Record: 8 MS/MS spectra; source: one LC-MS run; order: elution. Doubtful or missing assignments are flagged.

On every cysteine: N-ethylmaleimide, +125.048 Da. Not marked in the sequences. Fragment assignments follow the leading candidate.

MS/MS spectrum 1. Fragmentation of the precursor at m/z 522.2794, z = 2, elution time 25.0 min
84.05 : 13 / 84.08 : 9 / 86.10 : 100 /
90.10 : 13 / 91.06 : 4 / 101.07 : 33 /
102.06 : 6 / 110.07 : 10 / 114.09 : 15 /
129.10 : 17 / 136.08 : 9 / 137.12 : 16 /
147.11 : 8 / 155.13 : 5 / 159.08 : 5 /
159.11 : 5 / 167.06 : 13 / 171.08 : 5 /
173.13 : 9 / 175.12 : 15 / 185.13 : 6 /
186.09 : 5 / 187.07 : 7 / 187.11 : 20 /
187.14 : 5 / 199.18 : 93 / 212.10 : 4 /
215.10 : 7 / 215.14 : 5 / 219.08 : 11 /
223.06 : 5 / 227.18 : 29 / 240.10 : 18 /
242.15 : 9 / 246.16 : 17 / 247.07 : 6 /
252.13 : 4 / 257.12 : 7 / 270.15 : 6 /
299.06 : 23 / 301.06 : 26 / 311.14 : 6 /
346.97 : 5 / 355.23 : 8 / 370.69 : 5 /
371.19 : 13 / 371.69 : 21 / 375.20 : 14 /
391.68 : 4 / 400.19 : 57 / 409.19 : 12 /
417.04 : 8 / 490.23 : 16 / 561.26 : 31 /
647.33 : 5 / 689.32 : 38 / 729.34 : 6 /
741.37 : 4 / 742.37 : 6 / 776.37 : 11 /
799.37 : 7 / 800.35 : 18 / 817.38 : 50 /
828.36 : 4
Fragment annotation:
ion	m/z
imm L/I	86.10
a_2	199.18
y_7-H2O(2+)	400.19
y_7	817.38
y_6	689.32
imm Q	101.07
y_5	561.26
b_2	227.18
y_7-NH3	800.35
y_2	246.16
y_4	490.23
y_1	175.12
y_3	375.20
imm E-H2O	84.05
y_7(2+)	409.19
int. IQ	242.15
b_3	355.23
int. AN(+0.98)	187.07
int. QQ	257.12
y_7-H2O	799.37
imm E	102.06
int. AN(+0.98)-CO	159.08
Proposed sequence: LIQQAN(+0.98)EAR
Estimated probability: 0.99
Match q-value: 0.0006
Neutral mass: 1042.544 Da
Residues whose order the peaks leave open: none

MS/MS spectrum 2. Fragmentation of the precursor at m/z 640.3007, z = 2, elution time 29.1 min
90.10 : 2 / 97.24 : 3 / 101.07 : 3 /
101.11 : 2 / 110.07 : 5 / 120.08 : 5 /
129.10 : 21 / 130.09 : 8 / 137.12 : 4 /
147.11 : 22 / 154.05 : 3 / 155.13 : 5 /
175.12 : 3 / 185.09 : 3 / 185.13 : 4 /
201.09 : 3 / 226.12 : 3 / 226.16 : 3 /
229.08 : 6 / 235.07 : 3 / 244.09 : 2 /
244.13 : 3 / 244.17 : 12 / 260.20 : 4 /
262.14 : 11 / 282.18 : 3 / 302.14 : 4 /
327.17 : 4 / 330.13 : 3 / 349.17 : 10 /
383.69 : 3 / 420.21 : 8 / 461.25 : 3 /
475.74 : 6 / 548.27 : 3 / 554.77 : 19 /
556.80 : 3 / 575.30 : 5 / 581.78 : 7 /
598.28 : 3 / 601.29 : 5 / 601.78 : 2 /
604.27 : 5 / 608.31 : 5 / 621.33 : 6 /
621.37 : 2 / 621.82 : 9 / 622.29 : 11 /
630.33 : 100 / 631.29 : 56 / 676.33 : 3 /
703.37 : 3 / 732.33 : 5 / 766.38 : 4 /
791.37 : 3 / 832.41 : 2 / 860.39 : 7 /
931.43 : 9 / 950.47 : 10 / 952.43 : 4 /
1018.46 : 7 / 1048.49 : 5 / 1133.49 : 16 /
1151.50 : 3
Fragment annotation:
ion	m/z
precursor-H2O(2+)	631.29
y_1	147.11
y_1-H2O	129.10
y_9(2+)	554.77
b_9	1133.49
y_2	262.14
y_3	349.17
b_7	931.43
y_1-NH3	130.09
y_4	420.21
b_8	1018.46
b_6	860.39
b_4	604.27
imm F	120.08
b_5	732.33
y_8	952.43
imm Q	101.07
y_5	548.27
y_6	676.33
y_2-H2O	244.13
imm K	101.11
Proposed sequence: (+42.01)-ERFEQQASDK
Estimated probability: 0.65
Neutral mass: 1278.587 Da

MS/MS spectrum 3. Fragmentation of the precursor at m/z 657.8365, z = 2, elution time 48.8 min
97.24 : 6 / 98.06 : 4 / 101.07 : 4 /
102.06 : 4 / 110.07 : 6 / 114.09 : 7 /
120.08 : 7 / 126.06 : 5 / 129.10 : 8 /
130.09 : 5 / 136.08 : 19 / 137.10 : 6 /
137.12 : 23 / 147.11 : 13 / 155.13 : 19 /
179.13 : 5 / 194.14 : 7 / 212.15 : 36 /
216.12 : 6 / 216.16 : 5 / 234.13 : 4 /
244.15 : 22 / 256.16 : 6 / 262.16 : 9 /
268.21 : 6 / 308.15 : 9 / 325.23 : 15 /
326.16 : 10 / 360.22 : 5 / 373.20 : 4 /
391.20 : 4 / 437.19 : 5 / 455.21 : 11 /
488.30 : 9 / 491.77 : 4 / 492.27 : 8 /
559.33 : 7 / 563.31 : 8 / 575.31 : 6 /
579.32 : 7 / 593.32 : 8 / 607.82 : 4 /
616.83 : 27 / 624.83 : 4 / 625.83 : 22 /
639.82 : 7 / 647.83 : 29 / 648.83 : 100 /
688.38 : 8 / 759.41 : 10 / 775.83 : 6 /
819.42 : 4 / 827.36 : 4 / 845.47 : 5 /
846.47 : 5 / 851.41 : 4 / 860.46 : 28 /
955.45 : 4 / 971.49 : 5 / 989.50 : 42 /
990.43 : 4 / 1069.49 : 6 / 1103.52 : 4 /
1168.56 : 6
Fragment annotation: -
Proposed sequence: no confident match
Neutral mass: 1313.658 Da

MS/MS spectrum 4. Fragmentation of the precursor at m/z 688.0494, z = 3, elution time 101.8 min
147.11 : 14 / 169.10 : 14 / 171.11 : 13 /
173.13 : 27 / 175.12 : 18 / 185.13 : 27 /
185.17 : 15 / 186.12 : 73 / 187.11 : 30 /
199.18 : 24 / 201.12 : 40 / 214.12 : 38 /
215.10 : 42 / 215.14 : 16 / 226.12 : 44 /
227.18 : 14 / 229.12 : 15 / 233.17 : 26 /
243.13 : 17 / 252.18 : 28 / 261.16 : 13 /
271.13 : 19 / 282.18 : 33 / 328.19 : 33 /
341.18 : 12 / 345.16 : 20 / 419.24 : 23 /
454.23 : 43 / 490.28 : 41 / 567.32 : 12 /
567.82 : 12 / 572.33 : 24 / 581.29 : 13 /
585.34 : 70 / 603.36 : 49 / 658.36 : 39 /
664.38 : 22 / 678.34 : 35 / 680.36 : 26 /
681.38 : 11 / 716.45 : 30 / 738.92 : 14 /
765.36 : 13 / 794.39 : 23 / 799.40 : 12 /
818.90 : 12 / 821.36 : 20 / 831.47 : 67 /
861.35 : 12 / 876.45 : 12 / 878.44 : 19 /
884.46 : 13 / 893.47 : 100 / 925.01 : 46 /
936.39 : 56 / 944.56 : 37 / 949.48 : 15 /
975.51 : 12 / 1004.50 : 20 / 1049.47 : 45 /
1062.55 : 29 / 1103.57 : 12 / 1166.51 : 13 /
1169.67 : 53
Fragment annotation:
ion	m/z
b_8	893.47
a_2	186.12
y_10(2+)	585.34
y_7	831.47
y_10	1169.67
y_5	603.36
y_16(2+)	925.01
int. PQ	226.12
int. PQID	454.23
y_4	490.28
int. ID-CO	201.12
b_2	214.12
y_8	944.56
y_2	282.18
y_6	716.45
y_1	185.13
int. IL-CO	199.18
b_7	794.39
y_3	419.24
b_3	345.16
int. ID	229.12
int. IL	227.18
y_13(2+)	738.92
int. AV	171.11
b_8-NH3	876.45
Proposed sequence: NVMIQHAVPQIDILAHPR(+10.01)
Estimated probability: 0.99
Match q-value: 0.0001
Neutral mass: 2061.126 Da
Residues whose order the peaks leave open: N1-V2, I4-Q5, H6-A7, P9-Q10

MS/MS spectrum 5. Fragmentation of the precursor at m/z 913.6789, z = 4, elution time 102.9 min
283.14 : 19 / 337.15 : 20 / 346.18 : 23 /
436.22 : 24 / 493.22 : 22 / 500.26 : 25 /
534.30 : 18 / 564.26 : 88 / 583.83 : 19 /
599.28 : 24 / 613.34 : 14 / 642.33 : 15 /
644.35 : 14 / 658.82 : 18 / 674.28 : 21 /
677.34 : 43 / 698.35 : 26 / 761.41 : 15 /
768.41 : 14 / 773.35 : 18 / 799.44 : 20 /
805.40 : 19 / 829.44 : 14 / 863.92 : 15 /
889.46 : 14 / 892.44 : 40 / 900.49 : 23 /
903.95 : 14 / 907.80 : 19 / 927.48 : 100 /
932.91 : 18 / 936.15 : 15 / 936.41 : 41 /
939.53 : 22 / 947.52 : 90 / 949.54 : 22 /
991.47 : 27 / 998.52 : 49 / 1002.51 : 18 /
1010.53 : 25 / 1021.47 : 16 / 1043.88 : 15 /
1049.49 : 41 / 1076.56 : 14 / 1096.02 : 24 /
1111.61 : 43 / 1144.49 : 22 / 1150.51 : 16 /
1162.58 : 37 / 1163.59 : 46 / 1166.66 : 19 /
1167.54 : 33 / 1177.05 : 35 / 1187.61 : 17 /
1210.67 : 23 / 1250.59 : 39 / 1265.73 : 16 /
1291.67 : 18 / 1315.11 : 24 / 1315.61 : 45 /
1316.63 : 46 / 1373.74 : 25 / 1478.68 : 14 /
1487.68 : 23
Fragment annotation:
ion	m/z
y_5	564.26
b_11	1316.63
b_22(2+) 13C	1315.61
y_6	677.34
y_8	892.44
b_21(2+)	1250.59
b_20(2+)	1177.05
y_20(2+)	1167.54
b_8	991.47
y_5-CH4SO	500.26
b_22(2+)	1315.11
y_3	346.18
y_4	493.22
y_7	805.40
a_2	283.14
b_11(2+)	658.82
y_10	1150.51
y_9	1021.47
y_6-CH4SO	613.34
Proposed sequence: YFQLTHNSPVEPSINHPNNYFEESQIAM(+15.99)GNR isolated at M+2
Estimated probability: 0.90
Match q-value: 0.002
Neutral mass: 3650.686 Da (M+2 peak)
Residues whose order the peaks leave open: Y1-S8, P9-E11, P12-Y20, G29-R31

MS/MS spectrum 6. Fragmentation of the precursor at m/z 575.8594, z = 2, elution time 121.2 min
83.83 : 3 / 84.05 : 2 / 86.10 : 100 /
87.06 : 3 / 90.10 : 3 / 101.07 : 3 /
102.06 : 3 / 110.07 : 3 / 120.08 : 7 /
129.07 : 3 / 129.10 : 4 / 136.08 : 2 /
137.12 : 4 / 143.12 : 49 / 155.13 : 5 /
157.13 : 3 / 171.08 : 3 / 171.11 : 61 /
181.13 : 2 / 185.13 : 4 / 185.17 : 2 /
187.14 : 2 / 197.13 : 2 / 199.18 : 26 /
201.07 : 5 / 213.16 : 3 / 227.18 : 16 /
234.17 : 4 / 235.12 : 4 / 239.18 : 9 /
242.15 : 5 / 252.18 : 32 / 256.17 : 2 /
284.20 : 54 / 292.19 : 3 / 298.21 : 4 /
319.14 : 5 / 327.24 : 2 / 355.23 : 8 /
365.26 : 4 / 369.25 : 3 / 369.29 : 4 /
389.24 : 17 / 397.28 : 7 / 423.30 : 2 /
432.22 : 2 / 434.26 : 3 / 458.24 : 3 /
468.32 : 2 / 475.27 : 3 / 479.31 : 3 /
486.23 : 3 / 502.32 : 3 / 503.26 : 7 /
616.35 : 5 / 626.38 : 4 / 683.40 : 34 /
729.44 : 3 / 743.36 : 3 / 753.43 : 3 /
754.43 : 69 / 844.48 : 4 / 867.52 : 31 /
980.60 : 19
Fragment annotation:
ion	m/z
imm L/I	86.10
y_7	754.43
b_2	171.11
b_3	284.20
a_2	143.12
y_6	683.40
y_2	252.18
y_8	867.52
int. LL-CO	199.18
y_9	980.60
int. LL	227.18
int. LLAG	355.23
imm F	120.08
b_4	397.28
int. GFN	319.14
y_1	155.13
int. LAG	242.15
int. LLA	298.21
a_4	369.29
y_5	626.38
int. LA	185.13
y_1-H2O	137.12
y_3	365.26
y_2-H2O	234.17
int. AG	129.07
imm N	87.06
y_4	479.31
y_8(2+)	434.26
int. VL	213.16
int. LA-CO	157.13
int. AG-CO	101.07
b_5	468.32
int. GFNL	432.22
int. VL-CO	185.17
Proposed sequence: AVLLAGFNLPK(+8.01)
Estimated probability: 0.99
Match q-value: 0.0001
Neutral mass: 1149.704 Da
Residues whose order the peaks leave open: A1-V2

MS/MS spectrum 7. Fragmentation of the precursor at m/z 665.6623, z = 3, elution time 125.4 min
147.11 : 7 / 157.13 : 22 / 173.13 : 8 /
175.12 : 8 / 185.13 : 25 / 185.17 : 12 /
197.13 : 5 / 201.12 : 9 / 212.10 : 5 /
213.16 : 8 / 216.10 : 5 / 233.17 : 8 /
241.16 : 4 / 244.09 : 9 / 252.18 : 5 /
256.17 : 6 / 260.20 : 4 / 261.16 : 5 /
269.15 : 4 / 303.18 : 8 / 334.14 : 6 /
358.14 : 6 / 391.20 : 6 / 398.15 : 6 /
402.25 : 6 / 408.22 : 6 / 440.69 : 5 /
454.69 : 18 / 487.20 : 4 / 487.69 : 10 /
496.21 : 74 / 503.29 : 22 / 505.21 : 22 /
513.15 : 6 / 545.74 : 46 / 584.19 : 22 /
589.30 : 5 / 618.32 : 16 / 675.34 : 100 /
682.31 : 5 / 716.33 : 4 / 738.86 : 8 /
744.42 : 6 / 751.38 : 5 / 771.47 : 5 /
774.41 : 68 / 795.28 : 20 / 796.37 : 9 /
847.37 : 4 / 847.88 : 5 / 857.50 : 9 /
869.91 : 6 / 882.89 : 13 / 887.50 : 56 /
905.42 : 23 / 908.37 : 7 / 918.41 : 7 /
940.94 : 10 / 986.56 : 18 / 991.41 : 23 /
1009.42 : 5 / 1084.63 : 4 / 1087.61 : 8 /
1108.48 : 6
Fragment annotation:
ion	m/z
y_7	675.34
y_8	774.41
y_9	887.50
b_9-H2O	991.41
b_5	584.19
y_5	503.29
b_7	795.28
y_10	986.56
y_6	618.32
int. VL-CO	185.17
int. TV	201.12
y_1	175.12
y_3	303.18
int. VL	213.16
y_11	1087.61
int. TV-CO	173.13
b_8	908.37
b_10	1108.48
b_4	513.15
y_4	402.25
int. PN	212.10
b_9	1009.42
Proposed sequence: M(+31.99)M(+15.99)AMAPNLTVLVGDTVGAR
Estimated probability: 0.40
Other candidates: M(+31.99)MAM(+15.99)APNLTVLVGDTVGAR, probability 0.30; MM(+31.99)AM(+15.99)APNLTVLVGDTVGAR, probability 0.15
Too few site-determining ions to place the modification firmly.
Neutral mass: 1993.965 Da

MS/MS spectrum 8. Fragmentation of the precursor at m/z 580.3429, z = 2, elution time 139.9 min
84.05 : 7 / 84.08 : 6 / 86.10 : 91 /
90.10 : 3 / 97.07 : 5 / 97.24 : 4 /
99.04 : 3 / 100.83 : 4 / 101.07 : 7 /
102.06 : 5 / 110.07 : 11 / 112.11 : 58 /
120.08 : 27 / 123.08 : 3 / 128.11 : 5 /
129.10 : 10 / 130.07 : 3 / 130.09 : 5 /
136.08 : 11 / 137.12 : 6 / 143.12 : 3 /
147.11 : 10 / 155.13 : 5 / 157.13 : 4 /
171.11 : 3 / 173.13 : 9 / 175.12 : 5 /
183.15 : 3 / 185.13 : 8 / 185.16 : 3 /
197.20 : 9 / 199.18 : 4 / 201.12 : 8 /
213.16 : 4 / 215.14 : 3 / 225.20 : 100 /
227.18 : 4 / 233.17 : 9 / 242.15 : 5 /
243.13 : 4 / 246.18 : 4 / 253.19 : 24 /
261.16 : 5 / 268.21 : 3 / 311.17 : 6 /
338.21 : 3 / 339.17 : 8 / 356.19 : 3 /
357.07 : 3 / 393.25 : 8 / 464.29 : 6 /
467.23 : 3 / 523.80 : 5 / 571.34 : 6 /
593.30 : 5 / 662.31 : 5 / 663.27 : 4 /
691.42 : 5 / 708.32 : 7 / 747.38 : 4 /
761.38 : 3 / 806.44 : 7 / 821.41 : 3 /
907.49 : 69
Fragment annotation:
ion	m/z
a_2	225.20
imm L/I	86.10
y_8	907.49
a_1	112.11
imm F	120.08
b_2	253.19
y_1-H2O	129.10
y_1	147.11
y_3	393.25
int. IA	185.13
y_7	806.44
precursor-H2O(2+)	571.34
y_4	464.29
imm K-NH3	84.08
y_6	691.42
y_1-NH3	130.09
y_2	246.18
int. IA-CO	157.13
int. IT	215.14
Proposed sequence: (+26.02)-IITDNIAFVK
Estimated probability: 0.80
Neutral mass: 1158.671 Da

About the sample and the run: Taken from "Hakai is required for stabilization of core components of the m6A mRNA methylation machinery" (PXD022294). Source species: Drosophila melanogaster. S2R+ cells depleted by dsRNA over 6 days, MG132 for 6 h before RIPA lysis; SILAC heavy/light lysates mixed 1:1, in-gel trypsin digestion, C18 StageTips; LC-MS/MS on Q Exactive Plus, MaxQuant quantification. Digested with trypsin. Setup: Q Exactive Plus, HCD.